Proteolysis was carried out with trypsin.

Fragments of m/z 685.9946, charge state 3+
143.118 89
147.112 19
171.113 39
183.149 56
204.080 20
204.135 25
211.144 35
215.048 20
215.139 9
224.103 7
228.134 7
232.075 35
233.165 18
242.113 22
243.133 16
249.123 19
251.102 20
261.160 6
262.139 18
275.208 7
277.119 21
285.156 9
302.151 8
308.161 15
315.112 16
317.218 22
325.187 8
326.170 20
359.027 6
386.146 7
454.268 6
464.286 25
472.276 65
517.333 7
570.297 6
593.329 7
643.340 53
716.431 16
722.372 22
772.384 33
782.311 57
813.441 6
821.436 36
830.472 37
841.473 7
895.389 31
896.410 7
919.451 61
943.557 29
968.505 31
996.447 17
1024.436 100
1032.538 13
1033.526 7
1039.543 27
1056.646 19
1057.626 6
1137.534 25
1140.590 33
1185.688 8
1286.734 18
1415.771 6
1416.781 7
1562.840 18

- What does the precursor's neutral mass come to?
  Using (m/z − 1.00728) × 3, the mass is 2054.962 Da.

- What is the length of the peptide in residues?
  Residue count: 17.

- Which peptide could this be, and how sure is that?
  MRDYSELEIFEGNPLDK
Assignment confidence: 99%

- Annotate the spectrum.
  y1 147.112
y2 262.139
internal NPL 325.187
internal PLD 326.170
b3-NH3 386.146
y4-H2O 454.268
y4 472.276
y6 643.340
y7 772.384
b6 782.311
b7 895.389
y8 919.451
a8 996.447
b8 1024.436
y9 1032.538
b9 1137.534